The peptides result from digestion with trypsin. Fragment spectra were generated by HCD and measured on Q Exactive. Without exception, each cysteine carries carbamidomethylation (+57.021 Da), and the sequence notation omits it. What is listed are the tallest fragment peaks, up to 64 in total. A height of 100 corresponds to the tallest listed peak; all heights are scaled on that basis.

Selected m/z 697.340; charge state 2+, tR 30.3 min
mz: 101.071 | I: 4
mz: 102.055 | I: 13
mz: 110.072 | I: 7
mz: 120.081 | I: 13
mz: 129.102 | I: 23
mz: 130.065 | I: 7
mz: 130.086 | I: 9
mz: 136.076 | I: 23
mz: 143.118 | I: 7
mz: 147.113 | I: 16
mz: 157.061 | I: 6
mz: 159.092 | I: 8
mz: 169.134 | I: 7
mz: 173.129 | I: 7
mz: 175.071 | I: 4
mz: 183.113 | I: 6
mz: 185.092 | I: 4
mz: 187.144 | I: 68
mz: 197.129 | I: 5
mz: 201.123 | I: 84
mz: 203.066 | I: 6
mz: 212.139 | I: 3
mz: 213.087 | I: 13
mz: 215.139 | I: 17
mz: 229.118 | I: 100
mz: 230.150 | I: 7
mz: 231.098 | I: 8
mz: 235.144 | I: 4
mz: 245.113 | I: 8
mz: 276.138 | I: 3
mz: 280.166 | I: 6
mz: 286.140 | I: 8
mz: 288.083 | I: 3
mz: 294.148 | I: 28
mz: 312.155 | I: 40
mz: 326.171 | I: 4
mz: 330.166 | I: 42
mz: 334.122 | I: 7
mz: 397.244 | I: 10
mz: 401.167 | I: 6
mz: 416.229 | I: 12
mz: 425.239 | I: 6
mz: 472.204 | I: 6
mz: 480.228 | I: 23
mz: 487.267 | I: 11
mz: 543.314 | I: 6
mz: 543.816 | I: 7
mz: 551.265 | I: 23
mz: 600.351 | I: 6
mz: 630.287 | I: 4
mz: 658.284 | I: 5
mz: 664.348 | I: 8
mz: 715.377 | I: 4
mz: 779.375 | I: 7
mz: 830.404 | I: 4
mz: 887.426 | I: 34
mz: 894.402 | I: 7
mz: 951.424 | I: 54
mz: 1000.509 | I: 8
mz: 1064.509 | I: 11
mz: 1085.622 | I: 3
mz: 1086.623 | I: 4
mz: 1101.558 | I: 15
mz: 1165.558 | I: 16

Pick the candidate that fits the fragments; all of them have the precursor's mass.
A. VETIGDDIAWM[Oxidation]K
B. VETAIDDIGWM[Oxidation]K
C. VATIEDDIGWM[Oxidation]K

VETIGDDIAWM[Oxidation]K, candidate A. Compare the matched b and y ions: 12 for A, 7 for B and 3 for C.

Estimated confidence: very high, 99%
Annotated peaks: 147.11: y1 | 294.15: y2 | 480.23: y3 | 551.27: y4 | 664.35: y5 | 779.38: y6 | 894.40: y7 | 951.42: y8 | 1064.51: y9 | 1165.56: y10 | 229.12: b2 | 330.17: b3 | 129.10: y1-H2O | 130.09: y1-NH3 | 230.15: y2-CH4SO | 276.14: y2-H2O | 416.23: y3-CH4SO | 487.27: y4-CH4SO | 600.35: y5-CH4SO | 715.38: y6-CH4SO | 830.40: y7-CH4SO | 887.43: y8-CH4SO | 1000.51: y9-CH4SO | 1101.56: y10-CH4SO | 312.16: b3-H2O | 425.24: b4-H2O | 201.12: a2 | 187.14: internal TI-CO | 197.13: internal TI-H2O | 213.09: internal ET-H2O | 215.14: internal TI | 231.10: internal ET | 286.14: internal IGD | 288.08: internal GDD | 334.12: internal WM[Oxidation] | 401.17: internal IGDD | 102.06: Imm-E | 159.09: Imm-W